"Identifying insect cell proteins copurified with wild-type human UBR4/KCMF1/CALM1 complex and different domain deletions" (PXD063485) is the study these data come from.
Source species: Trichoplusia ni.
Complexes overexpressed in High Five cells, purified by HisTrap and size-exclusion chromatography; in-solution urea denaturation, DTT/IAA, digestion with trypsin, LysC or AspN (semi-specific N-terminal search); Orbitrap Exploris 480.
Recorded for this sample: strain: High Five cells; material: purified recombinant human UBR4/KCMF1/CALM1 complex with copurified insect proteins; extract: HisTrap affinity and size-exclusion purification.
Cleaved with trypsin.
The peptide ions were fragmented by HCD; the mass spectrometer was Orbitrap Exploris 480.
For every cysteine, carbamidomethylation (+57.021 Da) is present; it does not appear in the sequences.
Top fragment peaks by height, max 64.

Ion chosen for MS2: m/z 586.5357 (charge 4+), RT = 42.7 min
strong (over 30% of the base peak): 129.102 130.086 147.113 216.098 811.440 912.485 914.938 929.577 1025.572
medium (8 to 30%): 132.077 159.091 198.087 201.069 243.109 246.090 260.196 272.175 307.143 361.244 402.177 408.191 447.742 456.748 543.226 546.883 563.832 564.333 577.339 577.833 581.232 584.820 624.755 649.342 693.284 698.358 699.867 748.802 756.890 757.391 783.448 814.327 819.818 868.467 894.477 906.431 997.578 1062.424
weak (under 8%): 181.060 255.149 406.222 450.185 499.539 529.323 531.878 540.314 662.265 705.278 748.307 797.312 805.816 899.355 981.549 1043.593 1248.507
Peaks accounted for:
y1 +K 147.113
y10^2 584.820
y11^2 +E 649.342
y12^2 +T 699.867
y13^2 +N 756.890
y16^2 +SND 914.938
b2 +SQ 216.098
b3 +W 402.177
y1-18 129.102
y1-17 130.086
y16-17^2 906.431
b2-18 198.087
imm W 159.091
y13^2+i 757.391
Plausible peptides:
1. SQWISNDNTEGSHMPRTRVK (90%)
Chemical formula: C97H155N33O33S | Monoisotopic mass: 2342.1186 Da | Mass error: -2.1 ppm | Backbone bonds with an ion: 8 of 19 | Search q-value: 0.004 | Measured neutral mass: 2342.114 Da